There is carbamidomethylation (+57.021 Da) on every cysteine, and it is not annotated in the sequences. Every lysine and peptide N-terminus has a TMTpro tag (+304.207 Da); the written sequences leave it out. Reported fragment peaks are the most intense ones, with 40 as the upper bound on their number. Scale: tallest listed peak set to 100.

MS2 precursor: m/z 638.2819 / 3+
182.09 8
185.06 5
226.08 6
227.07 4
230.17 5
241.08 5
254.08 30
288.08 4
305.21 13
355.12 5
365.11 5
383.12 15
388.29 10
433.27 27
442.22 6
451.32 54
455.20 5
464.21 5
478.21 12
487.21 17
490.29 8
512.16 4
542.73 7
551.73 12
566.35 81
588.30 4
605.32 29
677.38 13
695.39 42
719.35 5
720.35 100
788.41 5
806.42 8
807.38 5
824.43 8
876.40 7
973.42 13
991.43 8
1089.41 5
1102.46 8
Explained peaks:
m/z 451.32: y1
m/z 566.35: y2
m/z 695.39: y3
m/z 824.43: y4
m/z 433.27: b1
m/z 490.29: b2
m/z 605.32: b3
m/z 720.35: b4
m/z 807.38: b5
m/z 1089.41: b7
m/z 677.38: y3-H2O
m/z 806.42: y4-H2O
m/z 588.30: b3-NH3
m/z 876.40: b6-H3PO4
m/z 991.43: b7-H3PO4
m/z 288.08: int. GDD
m/z 305.21: whole tag
Best candidate: QGDDSS(ph)DEEDK, probability 80%; else QGDDS(ph)SDEEDK, probability 15%
Protein match: Syntaxin-4 (STX4, Q12846)
Location: 10-20
Taxon: Homo sapiens
Precursor neutral mass: 1911.824 Da

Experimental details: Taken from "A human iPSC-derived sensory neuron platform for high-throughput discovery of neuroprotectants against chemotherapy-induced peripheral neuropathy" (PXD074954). Derived from Homo sapiens. SDS lysis, reduction/alkylation, methanol/chloroform precipitation, Lys-C/trypsin digestion, Fe-NTA phosphopeptide enrichment, TMTpro 18plex labelling, high-pH reversed-phase fractionation into 24 fractions, LC-MS/MS on Orbitrap Ascend. Experimental condition: run type: fraction series; extract: Fe-NTA phosphopeptide enrichment; fraction: 17. For digestion, trypsin was used. The spectra come from Orbitrap Ascend, and fragmentation was by HCD.